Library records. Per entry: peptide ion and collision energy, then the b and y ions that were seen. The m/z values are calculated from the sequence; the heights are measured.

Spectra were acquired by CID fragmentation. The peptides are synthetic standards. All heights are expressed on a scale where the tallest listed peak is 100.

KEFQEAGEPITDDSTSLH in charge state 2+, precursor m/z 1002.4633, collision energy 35
356.1928 2 y3
405.2133 3 b3
457.2405 2 y4
533.2719 3 b4
544.2725 14 y5
659.2995 16 y6
662.3144 11 b5
733.3515 10 b6
774.3264 11 y7
790.3730 7 b7
800.3603 1 y15^2
824.8705 6 b15^2
868.3865 1 b16^2
873.8945 7 y16^2
875.3741 23 y8
919.4156 71 b8
924.9285 9 b17^2
938.4158 15 y17^2
988.4582 2 y9
1085.5110 100 y10
1129.5524 18 b10
1214.5536 5 y11
1230.6001 7 b11
1271.5750 25 y12
1342.6121 22 y13
1345.6271 19 b12
1460.6539 18 b13
1471.6547 6 y14
1547.6860 2 b14
1648.7336 4 b15
1735.7657 3 b16
1746.7817 4 y16
1848.8497 25 b17

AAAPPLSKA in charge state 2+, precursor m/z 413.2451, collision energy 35
143.0815 22 b2
214.1186 42 b3
218.1499 4 y2
305.1819 4 y3
306.6894 39 y6^2
311.1714 4 b4
342.2080 81 y7^2
368.7213 40 b8^2
377.7265 9 y8^2
515.3188 5 y5
521.3082 4 b6
608.3402 5 b7
612.3715 100 y6
683.4086 37 y7
736.4352 3 b8
754.4457 2 y8

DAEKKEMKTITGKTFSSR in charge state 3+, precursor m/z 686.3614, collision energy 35
262.1510 1 y2
316.1139 4 b3
349.1830 4 y3
363.2007 1 y6^2
391.7114 1 y7^2
442.2352 15 y8^2
444.2089 6 b4
480.7446 14 b8^2
496.2514 19 y4
498.7773 10 y9^2
531.2684 10 b9^2
549.3011 18 y10^2
572.3038 8 b5
587.8105 18 b10^2
597.2991 61 y5
613.3486 14 y11^2
638.3343 28 b11^2
666.8450 24 b12^2
678.8688 17 y12^2
701.3464 8 b6
725.3940 19 y6
730.8925 37 b13^2
743.3901 37 y13^2
781.4163 10 b14^2
782.4155 56 y7
807.4376 100 y14^2
832.3869 15 b7
854.9506 4 b15^2
871.4851 35 y15^2
883.4632 67 y8
898.4666 6 b16^2
936.0064 6 y16^2
941.9826 8 b17^2
960.4819 11 b8
971.5250 3 y17^2
996.5472 17 y9
1061.5295 3 b9
1097.5950 14 y10
1174.6136 6 b10
1225.6899 1 y11
1275.6613 1 b11

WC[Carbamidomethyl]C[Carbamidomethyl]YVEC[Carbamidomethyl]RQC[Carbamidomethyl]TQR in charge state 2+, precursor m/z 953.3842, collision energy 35
303.1775 2 y2
347.1172 30 b2
404.2252 8 y3
424.7114 6 y6^2
504.7267 51 y7^2
507.1479 25 b3
564.2559 26 y4
569.2480 4 y8^2
607.7307 4 b8^2
618.7822 6 y9^2
670.2112 13 b4
671.7599 6 b9^2
692.3145 58 y5
700.3139 25 y10^2
751.7753 6 b10^2
769.2796 21 b5
780.3292 40 y11^2
802.2991 4 b11^2
848.4155 9 y6
860.3445 9 y12^2
866.3284 8 b12^2
898.3222 38 b6
1008.4462 100 y7
1058.3529 4 b7
1214.4540 38 b8
1342.5126 28 b9
1502.5432 8 b10
1559.6511 6 y11
1603.5909 15 b11
1731.6494 38 b12

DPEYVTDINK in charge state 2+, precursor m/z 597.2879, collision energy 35
213.0870 7 b2
261.1557 8 y2
342.1296 38 b3
345.1951 2 y6^2
374.2398 15 y3
426.7267 2 y7^2
489.2667 29 y4
491.2480 4 y8^2
505.1929 40 b4
539.7744 23 y9^2
590.3144 46 y5
604.2613 17 b5
689.3828 100 y6
705.3090 14 b6
820.3359 8 b7
852.4462 57 y7
933.4200 12 b8
981.4888 14 y8
1047.4629 5 b9

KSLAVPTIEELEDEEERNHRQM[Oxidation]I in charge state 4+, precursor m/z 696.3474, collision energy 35
200.6314 1 b4^2
272.1378 6 y6^3
349.2158 1 b7^2
350.6816 1 y5^2
400.2554 4 b4
453.2141 9 y10^3
470.2791 3 b9^2
485.7536 4 y7^2
491.5564 2 y11^3
499.3239 36 b5
534.8004 6 b10^2
550.2749 4 y8^2
563.2970 2 y4
572.2653 13 y13^3
591.3425 3 b11^2
596.3766 3 b6
614.7962 6 y9^2
615.2795 9 y14^3
655.8638 3 b12^2
658.2937 16 y15^3
679.3175 34 y10^2
729.6710 2 y17^3
736.8310 46 y11^2
740.6974 6 b19^3
762.0219 85 y18^3
777.8985 1 b14^2
792.7312 23 b20^3
795.0447 17 y19^3
801.3523 100 y12^2
810.5084 20 b8
814.3988 2 y6
818.7237 9 y20^3
835.4174 4 b21^3
842.4198 1 b15^2
856.4184 8 y21^3
857.8943 68 y13^2
884.4292 2 b22^3
885.4291 26 y22^3
906.9411 7 b16^2
922.4156 62 y14^2
939.5510 10 b9
970.4999 3 y7
984.9916 1 b17^2
986.9369 65 y15^2
1043.4789 13 y16^2
1068.5935 14 b10
1094.0028 6 y17^2
1099.5425 3 y8
1110.5426 2 b19^2
1142.5292 69 y18^2
1188.5931 1 b20^2
1192.0634 4 y19^2
1227.5819 9 y20^2
1228.5851 5 y9
1425.7472 2 b13

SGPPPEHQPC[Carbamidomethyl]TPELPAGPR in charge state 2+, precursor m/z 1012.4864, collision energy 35
497.2831 9 y5
565.2617 1 b6
610.3671 15 y6
702.3206 11 b7
730.3592 2 y13^2
794.8805 2 y14^2
812.8749 9 b15^2
830.3792 45 b8
836.4625 19 y8
843.4069 5 y15^2
891.9332 22 y16^2
937.5101 4 y9
940.4596 100 y17^2
968.9703 5 y18^2
1087.4625 2 b10
1097.5408 2 y10
1188.5103 7 b11
1194.5936 99 y11
1322.6521 15 y12
1414.6056 7 b13
1459.7111 10 y13
1527.6897 8 b14
1685.8064 6 y15
1695.7795 1 b16
1782.8591 4 y16

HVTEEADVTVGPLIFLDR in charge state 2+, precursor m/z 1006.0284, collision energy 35
338.1823 1 b3
403.2299 2 y3
467.2249 3 b4
550.2984 17 y4
596.2675 6 b5
663.3824 4 y5
667.3046 9 b6
772.9196 2 y14^2
782.3315 27 b7
837.4409 3 y15^2
873.5193 25 y7
881.4000 44 b8
930.5407 100 y8
982.4476 42 b9
1029.6091 27 y9
1081.5160 41 b10
1130.6569 63 y10
1138.5375 19 b11
1229.7252 26 y11
1344.7522 18 y12
1348.6743 3 b13
1415.7893 16 y13
1461.7584 14 b14
1544.8319 7 y14
1608.8268 3 b15
1673.8745 5 y15
1721.9109 2 b16
1774.9221 30 y16
1836.9379 5 b17

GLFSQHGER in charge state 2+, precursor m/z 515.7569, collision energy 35
175.1190 5 y1
304.1616 4 y2
318.1812 5 b3
357.1699 12 y6^2
361.1830 25 y3
405.2133 4 b4
430.7041 100 y7^2
487.2462 7 y8^2
498.2419 54 y4
533.2719 2 b5
626.3005 16 y5
670.3307 14 b6
713.3325 46 y6
727.3522 4 b7
856.3948 9 b8
860.4009 21 y7

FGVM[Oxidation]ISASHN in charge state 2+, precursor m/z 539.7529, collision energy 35
205.0972 14 b2
270.1197 8 y2
304.1656 26 b3
314.6561 3 y6^2
357.1517 17 y3
388.1738 22 y7^2
428.1888 32 y4
437.7080 54 y8^2
451.2010 45 b4
466.2187 15 y9^2
473.7262 39 b9^2
515.2208 100 y5
564.2850 34 b5
628.3049 64 y6
651.3171 10 b6
722.3542 9 b7
775.3403 72 y7
809.3862 5 b8
874.4088 7 y8
931.4302 12 y9
946.4451 6 b9

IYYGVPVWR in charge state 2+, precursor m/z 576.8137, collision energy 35
175.1190 1 y1
277.1547 30 b2
361.1983 1 y2
438.7400 14 y7^2
440.2180 11 b3
460.2667 1 y3
497.2395 8 b4
520.2716 6 y8^2
557.3195 100 y4
596.3079 50 b5
656.3879 7 y5
693.3607 1 b6
713.4093 24 y6
876.4727 86 y7
978.5084 1 b8
1039.5360 2 y8

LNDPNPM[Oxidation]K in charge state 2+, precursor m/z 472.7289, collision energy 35
147.1128 3 y1
228.1343 43 b2
294.1482 1 y2
301.6520 4 y5^2
343.1612 63 b3
359.1654 5 y6^2
391.2010 31 y3
416.1869 5 y7^2
440.2140 5 b4
505.2439 5 y4
554.2569 14 b5
602.2966 100 y5
651.3097 1 b6
717.3236 99 y6
798.3451 5 b7
831.3665 13 y7

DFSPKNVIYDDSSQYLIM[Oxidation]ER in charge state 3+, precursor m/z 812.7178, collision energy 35
263.1026 1 b2
304.1616 12 y2
350.1347 2 b3
394.7005 1 b7^2
420.7178 2 y6^2
451.1969 78 y3
484.7471 5 y7^2
528.2631 6 y8^2
532.7742 6 b9^2
564.2810 86 y4
571.7792 4 y9^2
575.2824 2 b5
590.2877 1 b10^2
629.2926 2 y10^2
647.8011 8 b11^2
677.3651 78 y5
686.8061 4 y11^2
689.3253 2 b6
691.3171 21 b12^2
734.8332 4 b13^2
768.3378 20 y12^2
788.3937 16 b7
798.8625 32 b14^2
824.8798 2 y13^2
840.4284 68 y6
880.3941 78 b15^2
901.4778 31 b8
936.9362 83 b16^2
968.4870 21 y7
993.4782 100 b17^2
995.4830 4 y16^2
1044.0093 2 y17^2
1055.5190 13 y8
1064.5411 13 b9
1066.9958 42 b18^2
1087.5254 7 y18^2
1131.5172 25 b19^2
1142.5510 5 y9
1179.5681 6 b10
1257.5780 3 y10
1294.5950 6 b11
1372.6050 3 y11
1381.6271 4 b12
1468.6591 3 b13
1535.6682 2 y12
1596.7177 1 b14

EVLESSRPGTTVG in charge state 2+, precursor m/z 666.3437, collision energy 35
229.1183 3 b2
276.1554 2 y3
342.2024 3 b3
449.7351 1 b8^2
471.2449 7 b4
495.7462 6 y10^2
531.2773 100 y6
552.2882 16 y11^2
558.2770 5 b5
579.2935 14 b11^2
601.8224 3 y12^2
628.8277 36 b12^2
645.3090 4 b6
687.3784 11 y7
774.4105 12 y8
801.4101 96 b7
861.4424 25 y9
990.4850 14 y10
1056.5320 6 b10
1103.5691 9 y11
1157.5797 4 b11